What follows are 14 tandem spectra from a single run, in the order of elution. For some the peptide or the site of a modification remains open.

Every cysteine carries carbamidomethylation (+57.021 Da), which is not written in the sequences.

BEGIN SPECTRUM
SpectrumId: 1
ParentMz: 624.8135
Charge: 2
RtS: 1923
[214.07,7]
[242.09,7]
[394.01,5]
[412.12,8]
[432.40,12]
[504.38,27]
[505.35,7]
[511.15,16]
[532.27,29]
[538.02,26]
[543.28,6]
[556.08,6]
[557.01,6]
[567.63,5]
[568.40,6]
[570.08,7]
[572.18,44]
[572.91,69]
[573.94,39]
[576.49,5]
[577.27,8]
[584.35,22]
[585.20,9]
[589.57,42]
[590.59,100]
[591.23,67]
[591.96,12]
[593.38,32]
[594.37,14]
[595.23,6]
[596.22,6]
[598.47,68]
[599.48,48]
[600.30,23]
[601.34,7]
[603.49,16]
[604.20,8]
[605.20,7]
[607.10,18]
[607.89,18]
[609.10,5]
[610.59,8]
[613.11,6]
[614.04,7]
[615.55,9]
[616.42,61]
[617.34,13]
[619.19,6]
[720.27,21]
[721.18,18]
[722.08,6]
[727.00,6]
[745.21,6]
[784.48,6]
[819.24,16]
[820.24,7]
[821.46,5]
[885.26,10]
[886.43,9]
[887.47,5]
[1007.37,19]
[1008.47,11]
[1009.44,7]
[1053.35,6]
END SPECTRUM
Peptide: ENSVVFNNTPK
Conf.: possible, 40%
Alternative assignments: other - possible, 60%
Ions assigned: b4-H2O at 412.12, b5-H2O at 511.15, y5-NH3 at 556.08, y5 at 572.91, prec-H2O^2 at 615.55, y6 at 720.27, y7 at 819.24, y7+i at 820.24

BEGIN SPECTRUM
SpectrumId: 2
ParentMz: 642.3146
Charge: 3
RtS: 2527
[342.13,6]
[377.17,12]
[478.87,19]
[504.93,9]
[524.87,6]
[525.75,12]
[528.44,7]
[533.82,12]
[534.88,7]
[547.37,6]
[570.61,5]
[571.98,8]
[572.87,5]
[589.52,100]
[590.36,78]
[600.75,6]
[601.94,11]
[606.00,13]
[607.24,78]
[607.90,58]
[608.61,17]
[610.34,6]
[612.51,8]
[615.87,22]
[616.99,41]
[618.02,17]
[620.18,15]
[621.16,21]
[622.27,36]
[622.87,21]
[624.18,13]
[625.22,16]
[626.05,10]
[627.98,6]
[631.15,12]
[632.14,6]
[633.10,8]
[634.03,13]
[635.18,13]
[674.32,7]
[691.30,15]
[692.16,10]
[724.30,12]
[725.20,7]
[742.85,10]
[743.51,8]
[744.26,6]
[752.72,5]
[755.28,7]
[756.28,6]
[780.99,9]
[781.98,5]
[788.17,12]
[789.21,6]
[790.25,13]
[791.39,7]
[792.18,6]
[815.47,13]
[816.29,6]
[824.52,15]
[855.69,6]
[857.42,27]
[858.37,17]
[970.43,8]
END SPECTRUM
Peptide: no confident match

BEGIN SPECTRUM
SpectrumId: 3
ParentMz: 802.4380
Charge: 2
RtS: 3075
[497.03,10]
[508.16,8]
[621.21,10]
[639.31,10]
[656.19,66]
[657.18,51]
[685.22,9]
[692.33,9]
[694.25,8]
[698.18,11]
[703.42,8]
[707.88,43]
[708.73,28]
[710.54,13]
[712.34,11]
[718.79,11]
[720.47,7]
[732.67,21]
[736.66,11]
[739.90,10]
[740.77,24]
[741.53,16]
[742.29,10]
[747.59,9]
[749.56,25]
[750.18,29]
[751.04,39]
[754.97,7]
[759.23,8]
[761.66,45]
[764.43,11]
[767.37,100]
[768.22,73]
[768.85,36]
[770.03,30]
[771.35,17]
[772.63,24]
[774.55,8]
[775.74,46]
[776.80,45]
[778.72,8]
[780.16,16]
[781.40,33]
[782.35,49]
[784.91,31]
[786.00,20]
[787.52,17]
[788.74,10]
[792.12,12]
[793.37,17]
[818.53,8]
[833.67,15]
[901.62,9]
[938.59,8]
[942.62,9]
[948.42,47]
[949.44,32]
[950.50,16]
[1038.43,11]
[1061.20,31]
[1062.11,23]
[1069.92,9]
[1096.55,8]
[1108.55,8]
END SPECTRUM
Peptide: HEQILVLDPPSDLK
Conf.: unlikely, 25%
Alternative assignments: other - likely, 75%
Ions assigned: b4 at 508.16, b5 at 621.21, y6-NH3 at 639.31, y6 at 656.19, a6 at 692.33, b6-NH3 at 703.42, b6 at 720.47, y7 at 771.35, prec-H2O^2 at 793.37, b7 at 833.67, b8 at 948.42, b8+i at 949.44, y10 at 1096.55

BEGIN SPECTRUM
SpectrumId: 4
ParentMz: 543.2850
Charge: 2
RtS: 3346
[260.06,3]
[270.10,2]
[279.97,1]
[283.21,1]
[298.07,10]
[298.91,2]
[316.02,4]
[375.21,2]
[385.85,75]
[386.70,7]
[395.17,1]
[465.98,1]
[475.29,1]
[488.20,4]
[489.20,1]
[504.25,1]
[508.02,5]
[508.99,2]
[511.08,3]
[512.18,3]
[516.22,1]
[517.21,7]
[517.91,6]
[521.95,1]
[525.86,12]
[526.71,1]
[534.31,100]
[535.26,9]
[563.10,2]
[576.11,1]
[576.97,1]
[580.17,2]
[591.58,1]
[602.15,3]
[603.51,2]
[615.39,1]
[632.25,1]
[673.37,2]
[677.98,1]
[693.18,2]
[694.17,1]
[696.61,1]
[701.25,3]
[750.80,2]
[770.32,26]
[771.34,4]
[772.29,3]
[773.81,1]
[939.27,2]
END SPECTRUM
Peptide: EWPANLDLK
Conf.: confident, 98%
Share of listed intensity explained: 70%
Ions assigned: y2 at 260.06, b2-H2O at 298.07, b2 at 316.02, y3 at 375.21, y7^2 at 385.85, y4 at 488.20, y4+i at 489.20, prec-H2O^2 at 534.31, y5 at 602.15, y7 at 770.32, y7+i at 771.34

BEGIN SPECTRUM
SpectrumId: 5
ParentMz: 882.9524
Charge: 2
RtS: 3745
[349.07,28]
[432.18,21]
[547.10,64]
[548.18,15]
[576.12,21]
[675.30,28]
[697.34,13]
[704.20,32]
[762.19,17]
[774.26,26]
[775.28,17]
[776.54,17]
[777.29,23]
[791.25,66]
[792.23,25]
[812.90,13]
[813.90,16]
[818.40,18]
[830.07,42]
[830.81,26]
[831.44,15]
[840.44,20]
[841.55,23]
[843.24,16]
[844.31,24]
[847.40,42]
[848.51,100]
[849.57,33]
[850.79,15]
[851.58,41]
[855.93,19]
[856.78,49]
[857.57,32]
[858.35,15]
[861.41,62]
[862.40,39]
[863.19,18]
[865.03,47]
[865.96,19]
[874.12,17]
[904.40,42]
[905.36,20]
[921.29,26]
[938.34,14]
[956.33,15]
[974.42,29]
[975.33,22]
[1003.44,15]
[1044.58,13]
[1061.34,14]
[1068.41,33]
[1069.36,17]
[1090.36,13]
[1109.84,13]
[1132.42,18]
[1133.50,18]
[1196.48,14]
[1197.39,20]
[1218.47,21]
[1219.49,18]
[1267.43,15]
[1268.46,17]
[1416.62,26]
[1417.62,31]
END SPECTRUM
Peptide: unknown

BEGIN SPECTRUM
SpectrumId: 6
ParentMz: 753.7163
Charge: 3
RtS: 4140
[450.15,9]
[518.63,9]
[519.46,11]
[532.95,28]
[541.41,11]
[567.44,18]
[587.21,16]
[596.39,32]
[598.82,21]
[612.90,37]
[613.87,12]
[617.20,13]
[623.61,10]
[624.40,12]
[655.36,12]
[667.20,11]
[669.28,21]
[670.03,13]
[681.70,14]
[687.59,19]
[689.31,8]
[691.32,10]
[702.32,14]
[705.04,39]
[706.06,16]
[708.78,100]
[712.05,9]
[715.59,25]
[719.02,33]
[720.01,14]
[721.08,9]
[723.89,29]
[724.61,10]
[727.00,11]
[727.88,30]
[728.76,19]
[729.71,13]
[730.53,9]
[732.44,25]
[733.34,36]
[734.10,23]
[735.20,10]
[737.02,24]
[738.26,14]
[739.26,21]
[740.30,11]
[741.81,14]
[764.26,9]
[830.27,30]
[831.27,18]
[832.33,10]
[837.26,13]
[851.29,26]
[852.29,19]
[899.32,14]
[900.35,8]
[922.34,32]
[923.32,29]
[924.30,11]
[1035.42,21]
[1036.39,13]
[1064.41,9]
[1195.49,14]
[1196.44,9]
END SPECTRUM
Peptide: FRLSYYPHCLASFTELVR
Conf.: probable, 90%
Share of listed intensity explained: 25%
Ions assigned: b9^2 at 612.90, y5 at 617.20, b5 at 667.20, b10^2 at 669.28, b11^2 at 705.04, y6 at 764.26, b6 at 830.27, b6+i at 831.27, y7 at 851.29, y8 at 922.34, y9 at 1035.42, y9+i at 1036.39, b8 at 1064.41, y10 at 1195.49, y10+i at 1196.44

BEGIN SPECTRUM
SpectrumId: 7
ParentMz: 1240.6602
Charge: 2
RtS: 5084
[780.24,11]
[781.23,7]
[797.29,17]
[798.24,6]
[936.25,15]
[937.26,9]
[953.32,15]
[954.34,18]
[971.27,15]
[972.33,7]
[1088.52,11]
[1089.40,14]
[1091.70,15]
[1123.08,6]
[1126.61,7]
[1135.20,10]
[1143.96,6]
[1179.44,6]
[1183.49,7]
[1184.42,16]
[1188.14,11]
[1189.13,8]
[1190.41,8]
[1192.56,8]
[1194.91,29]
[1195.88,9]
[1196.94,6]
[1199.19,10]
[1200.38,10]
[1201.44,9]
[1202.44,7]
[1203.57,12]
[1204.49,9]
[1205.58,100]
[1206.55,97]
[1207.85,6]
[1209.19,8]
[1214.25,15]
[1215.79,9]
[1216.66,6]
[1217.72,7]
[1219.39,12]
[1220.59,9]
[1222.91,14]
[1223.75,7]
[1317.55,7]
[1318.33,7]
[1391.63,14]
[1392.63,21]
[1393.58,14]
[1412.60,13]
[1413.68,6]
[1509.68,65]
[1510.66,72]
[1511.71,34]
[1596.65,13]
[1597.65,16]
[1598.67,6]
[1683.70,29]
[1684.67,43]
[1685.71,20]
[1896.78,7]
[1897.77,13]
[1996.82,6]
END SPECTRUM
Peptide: NPSWVNVSSPPLLNDELLTSLGK
Conf.: probable, 90%
Share of listed intensity explained: 35%
Ions assigned: b7-NH3 at 780.24, b7 at 797.29, b7+i at 798.24, b9-H2O at 953.32, b9-NH3 at 954.34, b9 at 971.27, b9+i at 972.33, y10 at 1089.40, y20^2 at 1091.70, y21^2 at 1135.20, y22^2 at 1183.49, y11-H2O at 1184.42, b13 at 1391.63, y13 at 1412.60, y13+i at 1413.68, y14 at 1509.68, y14+i at 1510.66, y15 at 1596.65, y16 at 1683.70, y18 at 1896.78

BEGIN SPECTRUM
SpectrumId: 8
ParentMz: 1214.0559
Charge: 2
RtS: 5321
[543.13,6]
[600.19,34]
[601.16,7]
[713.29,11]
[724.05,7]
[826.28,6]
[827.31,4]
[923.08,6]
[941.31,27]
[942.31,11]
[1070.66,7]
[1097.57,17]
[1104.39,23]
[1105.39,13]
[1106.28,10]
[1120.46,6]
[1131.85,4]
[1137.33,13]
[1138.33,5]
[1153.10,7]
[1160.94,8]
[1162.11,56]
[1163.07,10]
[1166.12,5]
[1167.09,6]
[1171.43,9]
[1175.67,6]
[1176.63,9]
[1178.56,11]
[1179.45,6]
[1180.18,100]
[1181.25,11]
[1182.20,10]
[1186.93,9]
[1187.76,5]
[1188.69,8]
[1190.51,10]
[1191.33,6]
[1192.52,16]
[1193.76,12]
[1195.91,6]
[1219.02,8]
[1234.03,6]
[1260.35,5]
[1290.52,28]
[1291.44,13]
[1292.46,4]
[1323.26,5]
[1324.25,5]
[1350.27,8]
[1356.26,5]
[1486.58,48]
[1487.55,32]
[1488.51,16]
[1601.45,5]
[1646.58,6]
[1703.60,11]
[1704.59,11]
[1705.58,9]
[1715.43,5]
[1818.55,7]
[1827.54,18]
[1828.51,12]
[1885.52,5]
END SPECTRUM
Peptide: CGYDLDGCPVWYDIIGPLDAK
Conf.: confident, 99%
Share of listed intensity explained: 44%
Ions assigned: y5 at 543.13, y6 at 600.19, y6+i at 601.16, y7 at 713.29, b6 at 724.05, y8 at 826.28, y8+i at 827.31, b8-H2O at 923.08, y9 or b8 at 941.31, y10 at 1104.39, y10+i at 1105.39, b10 at 1137.33, b10+i at 1138.33, y11 at 1290.52, y11+i at 1291.44, b11 at 1323.26, y13 at 1486.58, y13+i at 1487.55, b13 at 1601.45, y14 at 1646.58, y15 at 1703.60, y15+i at 1704.59, y16 at 1818.55, b15 at 1827.54, b15+i at 1828.51

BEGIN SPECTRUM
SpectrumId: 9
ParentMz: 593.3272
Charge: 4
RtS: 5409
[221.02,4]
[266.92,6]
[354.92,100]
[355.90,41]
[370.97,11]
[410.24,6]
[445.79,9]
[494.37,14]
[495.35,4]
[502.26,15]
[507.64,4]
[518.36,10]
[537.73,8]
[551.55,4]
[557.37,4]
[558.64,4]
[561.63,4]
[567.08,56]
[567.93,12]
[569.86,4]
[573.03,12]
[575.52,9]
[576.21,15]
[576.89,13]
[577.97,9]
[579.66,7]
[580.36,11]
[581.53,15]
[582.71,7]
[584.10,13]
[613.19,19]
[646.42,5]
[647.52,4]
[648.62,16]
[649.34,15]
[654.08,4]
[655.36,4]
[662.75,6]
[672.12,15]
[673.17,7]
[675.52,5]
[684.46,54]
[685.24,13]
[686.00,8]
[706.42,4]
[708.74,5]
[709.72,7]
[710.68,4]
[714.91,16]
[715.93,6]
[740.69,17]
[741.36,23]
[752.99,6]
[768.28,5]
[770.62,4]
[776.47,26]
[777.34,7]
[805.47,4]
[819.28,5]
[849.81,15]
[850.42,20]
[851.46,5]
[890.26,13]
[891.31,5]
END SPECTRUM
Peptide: LDQDTVFALANYILFKGKWK
Conf.: confident, 99%
Share of listed intensity explained: 38%
Ions assigned: y12^3 at 494.37, y4 at 518.36, b10^2 at 537.73, y14^3 at 567.08, b5 at 573.03, y5 at 646.42, y10^2 at 648.62, b6 at 672.12, b6+i at 673.17, y11^2 at 684.46, y18^3 at 714.91, y12^2 at 741.36, y13^2 at 776.47, b7 at 819.28, y14^2 at 850.42, b8 at 890.26, b8+i at 891.31

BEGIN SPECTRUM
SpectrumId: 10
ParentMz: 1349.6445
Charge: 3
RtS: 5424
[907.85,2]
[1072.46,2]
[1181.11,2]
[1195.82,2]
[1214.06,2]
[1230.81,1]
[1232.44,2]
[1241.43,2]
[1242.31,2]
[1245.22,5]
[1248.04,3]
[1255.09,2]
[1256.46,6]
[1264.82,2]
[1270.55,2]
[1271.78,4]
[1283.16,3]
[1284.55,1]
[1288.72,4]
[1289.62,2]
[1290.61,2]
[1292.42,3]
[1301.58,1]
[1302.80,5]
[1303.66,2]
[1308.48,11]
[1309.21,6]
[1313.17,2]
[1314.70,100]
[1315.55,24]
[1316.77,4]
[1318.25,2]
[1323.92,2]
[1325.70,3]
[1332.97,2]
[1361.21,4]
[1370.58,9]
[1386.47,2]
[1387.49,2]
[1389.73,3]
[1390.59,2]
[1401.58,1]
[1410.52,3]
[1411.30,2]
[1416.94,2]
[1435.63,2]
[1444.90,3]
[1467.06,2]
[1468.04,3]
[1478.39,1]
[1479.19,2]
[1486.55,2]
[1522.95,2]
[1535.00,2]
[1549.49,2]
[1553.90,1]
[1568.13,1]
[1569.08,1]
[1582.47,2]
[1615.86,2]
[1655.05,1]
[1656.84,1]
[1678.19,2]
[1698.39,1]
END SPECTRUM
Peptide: no reliable match

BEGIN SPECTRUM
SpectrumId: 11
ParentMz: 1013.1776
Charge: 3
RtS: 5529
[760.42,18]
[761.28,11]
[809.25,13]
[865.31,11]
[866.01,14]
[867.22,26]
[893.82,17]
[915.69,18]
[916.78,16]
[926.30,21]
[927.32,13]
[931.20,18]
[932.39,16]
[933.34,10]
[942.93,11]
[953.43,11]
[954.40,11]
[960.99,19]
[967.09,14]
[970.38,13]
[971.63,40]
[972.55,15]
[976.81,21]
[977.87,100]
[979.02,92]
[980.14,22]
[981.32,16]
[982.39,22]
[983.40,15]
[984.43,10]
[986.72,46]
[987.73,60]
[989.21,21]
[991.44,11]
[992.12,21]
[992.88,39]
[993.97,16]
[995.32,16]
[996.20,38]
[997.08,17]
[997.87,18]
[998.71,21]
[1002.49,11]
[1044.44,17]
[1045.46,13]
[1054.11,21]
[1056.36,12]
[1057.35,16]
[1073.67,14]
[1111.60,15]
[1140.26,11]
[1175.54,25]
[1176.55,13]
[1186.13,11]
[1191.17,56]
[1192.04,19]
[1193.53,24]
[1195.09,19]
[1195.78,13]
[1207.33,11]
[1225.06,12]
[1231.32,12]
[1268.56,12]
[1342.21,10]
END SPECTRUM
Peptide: SYAFRGPFPPVWNPITYLDNNNLWR
Conf.: probable, 90%
Share of listed intensity explained: 9%
Ions assigned: b14^2 at 809.25, b8 at 926.30, b8+i at 927.32, y8 at 1044.44, y8+i at 1045.46, b18^2 at 1054.11, b19^2 at 1111.60, y20^2 at 1207.33

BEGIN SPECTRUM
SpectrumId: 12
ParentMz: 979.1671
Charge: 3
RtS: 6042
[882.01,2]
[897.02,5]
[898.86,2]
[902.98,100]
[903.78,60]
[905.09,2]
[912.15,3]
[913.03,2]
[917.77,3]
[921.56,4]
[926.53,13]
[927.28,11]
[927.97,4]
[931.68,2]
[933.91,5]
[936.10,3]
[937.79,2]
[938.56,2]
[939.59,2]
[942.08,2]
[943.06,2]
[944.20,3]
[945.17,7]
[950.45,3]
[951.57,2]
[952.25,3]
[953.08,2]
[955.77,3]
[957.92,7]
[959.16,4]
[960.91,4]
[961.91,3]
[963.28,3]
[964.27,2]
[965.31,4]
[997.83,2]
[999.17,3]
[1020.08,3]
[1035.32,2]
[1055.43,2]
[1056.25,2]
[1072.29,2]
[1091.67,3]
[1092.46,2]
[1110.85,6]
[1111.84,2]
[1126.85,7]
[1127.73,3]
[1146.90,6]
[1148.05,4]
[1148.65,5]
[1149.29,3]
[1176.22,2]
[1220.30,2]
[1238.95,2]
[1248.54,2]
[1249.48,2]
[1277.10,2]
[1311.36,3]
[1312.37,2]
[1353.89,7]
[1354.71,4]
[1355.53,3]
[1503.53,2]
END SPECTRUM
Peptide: SAAPGGGSVAAAVAALGAALASM(ox)VGQMTYGRR
Conf.: unlikely, 35%
Alternative assignments: SAAPGGGSVAAAVAALGAALASMVGQM(ox)TYGRR - unlikely, 25%; other - possible, 40%
Ions assigned under the best match: y29^3 at 902.98

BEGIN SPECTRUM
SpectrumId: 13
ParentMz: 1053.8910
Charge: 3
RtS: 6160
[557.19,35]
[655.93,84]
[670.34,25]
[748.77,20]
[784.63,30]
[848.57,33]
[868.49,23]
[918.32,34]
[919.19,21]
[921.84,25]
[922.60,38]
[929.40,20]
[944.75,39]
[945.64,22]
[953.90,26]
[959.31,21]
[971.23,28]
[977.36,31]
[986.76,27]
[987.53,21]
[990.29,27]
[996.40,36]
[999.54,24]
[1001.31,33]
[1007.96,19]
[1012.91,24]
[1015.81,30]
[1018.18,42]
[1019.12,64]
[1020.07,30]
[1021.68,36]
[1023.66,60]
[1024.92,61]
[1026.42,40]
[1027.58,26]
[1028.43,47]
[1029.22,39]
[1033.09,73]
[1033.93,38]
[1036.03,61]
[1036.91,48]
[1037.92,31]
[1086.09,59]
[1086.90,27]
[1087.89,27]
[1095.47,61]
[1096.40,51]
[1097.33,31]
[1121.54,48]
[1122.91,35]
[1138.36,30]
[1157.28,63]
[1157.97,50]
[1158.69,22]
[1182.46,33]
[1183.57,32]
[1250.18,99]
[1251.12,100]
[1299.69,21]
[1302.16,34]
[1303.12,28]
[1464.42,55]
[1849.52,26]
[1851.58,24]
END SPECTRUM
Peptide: TMLDSLWAAAQEFQAWKSPGASLLPVLTK
Conf.: confident, 99%
Share of listed intensity explained: 37%
Ions assigned: y5 at 557.19, y13^2 at 655.93, y6 at 670.34, y15^2 at 784.63, y16^2 at 848.57, b8 at 918.32, b8+i at 919.19, y17^2 at 921.84, y18^2 at 986.76, b18^2 at 1033.09, y20^2 at 1086.09, y11 at 1095.47, y11+i at 1096.40, y21^2 at 1121.54, y22^2 at 1157.28, y12 at 1182.46, y23^2 at 1250.18, b12-H2O at 1299.69, b24^2 at 1302.16, y27^2 at 1464.42

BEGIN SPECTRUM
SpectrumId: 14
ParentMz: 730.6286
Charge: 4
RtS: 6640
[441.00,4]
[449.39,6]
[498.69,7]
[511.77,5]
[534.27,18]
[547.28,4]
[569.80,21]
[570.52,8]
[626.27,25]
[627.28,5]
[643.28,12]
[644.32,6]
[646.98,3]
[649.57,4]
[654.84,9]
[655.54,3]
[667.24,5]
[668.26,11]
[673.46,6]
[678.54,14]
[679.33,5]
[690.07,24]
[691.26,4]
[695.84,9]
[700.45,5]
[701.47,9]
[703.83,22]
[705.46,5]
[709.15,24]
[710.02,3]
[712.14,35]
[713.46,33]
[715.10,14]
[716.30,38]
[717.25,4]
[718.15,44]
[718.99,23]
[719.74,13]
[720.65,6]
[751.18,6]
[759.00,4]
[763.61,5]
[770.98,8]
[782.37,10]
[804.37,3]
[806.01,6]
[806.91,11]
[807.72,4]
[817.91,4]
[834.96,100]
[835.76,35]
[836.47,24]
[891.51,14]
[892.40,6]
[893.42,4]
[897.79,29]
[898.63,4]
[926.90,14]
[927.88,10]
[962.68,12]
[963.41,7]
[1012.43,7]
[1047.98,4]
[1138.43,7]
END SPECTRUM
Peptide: SAAPGGGSVAAAVAALGAALASMVGQMTYGRR
Conf.: probable, 90%
Share of listed intensity explained: 27%
Ions assigned: b16^2 at 626.27, y11^2 at 643.28, b17^2 at 654.84, b20^2 at 782.37, b21^2 at 817.91, y16^2 at 834.96, y17^2 at 891.51, y29^3 at 897.79, y18^2 or b23^2 at 926.90, y19^2 at 962.68

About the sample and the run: Recorded for this sample: material: liver. Protease used: trypsin. Precursors were fragmented using CID. The fragment scans are low resolution (about ±0.5 m/z).